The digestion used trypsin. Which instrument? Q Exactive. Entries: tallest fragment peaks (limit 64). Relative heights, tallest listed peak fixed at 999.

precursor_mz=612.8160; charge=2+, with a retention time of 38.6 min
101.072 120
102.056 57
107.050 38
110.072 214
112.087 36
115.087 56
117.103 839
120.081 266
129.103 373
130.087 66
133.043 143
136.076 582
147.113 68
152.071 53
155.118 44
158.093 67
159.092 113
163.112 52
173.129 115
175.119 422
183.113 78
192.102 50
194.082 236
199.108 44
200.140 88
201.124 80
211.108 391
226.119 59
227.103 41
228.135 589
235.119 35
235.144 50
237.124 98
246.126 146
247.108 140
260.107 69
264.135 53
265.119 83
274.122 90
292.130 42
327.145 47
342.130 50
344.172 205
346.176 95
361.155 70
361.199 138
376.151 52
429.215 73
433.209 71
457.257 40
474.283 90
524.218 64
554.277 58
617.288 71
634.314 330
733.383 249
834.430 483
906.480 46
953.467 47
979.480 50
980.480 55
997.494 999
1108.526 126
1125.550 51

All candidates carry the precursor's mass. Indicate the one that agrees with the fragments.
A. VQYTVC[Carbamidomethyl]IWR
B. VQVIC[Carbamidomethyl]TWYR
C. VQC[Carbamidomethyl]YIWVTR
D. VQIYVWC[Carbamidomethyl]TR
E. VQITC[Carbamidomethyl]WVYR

VQYTVC[Carbamidomethyl]IWR, option A. Matched b and y ion counts: 9 for A, 4 for B, 4 for C, 4 for D and 4 for E.

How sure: high
Fragment ions:
101.072  immonium Q
112.087  immonium R-NH3
133.043  immonium C(cam)
136.076  immonium Y
158.093  y1-NH3
159.092  immonium W
173.129  internal TV-CO
175.119  y1
183.113  internal TV-H2O
200.140  a2
201.124  internal TV
211.108  b2-NH3
228.135  b2
237.124  internal YT-CO
246.126  internal C[Carbamidomethyl]I-CO
247.108  internal YT-H2O
260.107  internal VC[Carbamidomethyl]
264.135  internal QY-CO
265.119  internal YT
274.122  internal C[Carbamidomethyl]I
292.130  internal QY
344.172  y2-NH3
361.155  internal TVC[Carbamidomethyl]
361.199  y2
457.257  y3-NH3
474.283  y3
524.218  internal YTVC[Carbamidomethyl]
554.277  y8-H2O++
617.288  y4-NH3
634.314  y4
733.383  y5
834.430  y6
979.480  y7-H2O
980.480  y7-H2O 13C
997.494  y7
1108.526  y8-NH3
1125.550  y8